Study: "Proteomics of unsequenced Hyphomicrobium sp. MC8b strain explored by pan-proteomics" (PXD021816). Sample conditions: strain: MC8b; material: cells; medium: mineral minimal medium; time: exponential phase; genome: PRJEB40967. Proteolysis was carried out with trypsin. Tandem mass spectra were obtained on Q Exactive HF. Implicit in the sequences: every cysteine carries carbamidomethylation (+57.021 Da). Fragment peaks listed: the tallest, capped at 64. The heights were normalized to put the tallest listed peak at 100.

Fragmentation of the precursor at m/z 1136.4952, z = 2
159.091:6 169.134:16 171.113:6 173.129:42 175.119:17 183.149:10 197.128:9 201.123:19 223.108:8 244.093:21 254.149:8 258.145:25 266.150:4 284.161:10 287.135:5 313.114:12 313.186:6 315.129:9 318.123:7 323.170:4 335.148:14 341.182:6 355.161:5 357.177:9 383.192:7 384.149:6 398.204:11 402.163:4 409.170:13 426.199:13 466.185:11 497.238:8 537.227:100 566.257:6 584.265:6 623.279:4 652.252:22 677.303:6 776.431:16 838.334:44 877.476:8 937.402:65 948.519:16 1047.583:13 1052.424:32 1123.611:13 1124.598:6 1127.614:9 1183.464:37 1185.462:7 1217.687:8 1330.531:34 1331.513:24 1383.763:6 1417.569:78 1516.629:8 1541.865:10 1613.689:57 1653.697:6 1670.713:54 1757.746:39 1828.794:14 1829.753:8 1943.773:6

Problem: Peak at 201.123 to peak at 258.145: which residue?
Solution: Observed 57.022, residue mass 57.021, matched to glycine (G).

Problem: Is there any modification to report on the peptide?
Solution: No, none to report.

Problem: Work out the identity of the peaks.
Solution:
175.119	y1
335.148	y2
466.185	y3
537.227	y4
652.252	y5
838.334	y6
937.402	y7
1052.424	y8
1183.464	y9
1330.531	y10
1417.569	y11
1516.629	y12
1613.689	y13
1670.713	y14
1757.746	y15
1828.794	y16
201.123	b2
258.145	b3
318.123	y2-NH3
1653.697	y14-NH3
426.199	b5-H2O
497.238	b6-H2O
584.265	b7-H2O
173.129	a2
169.134	internal PV-CO
171.113	internal IG
197.128	internal PV
244.093	internal GAD
254.149	internal GPV
266.150	internal PVS-H2O
284.161	internal PVS
315.129	internal GADA
341.182	internal SGPV
357.177	internal IGAD
159.091	imm. W

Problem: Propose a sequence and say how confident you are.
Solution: SIGADASGPVSFMDVWDAMCR (secure, 99%)

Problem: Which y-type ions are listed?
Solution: y1, y2, y3, y4, y5, y6, y7, y8, y9, y10, y11, y12, y13, y14, y15 and y16.

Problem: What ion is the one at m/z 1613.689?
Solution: The ion observed at m/z 1613.689 is y13. It represents the last 13 residues (PVSFMDVWDAMCR), charge 1+.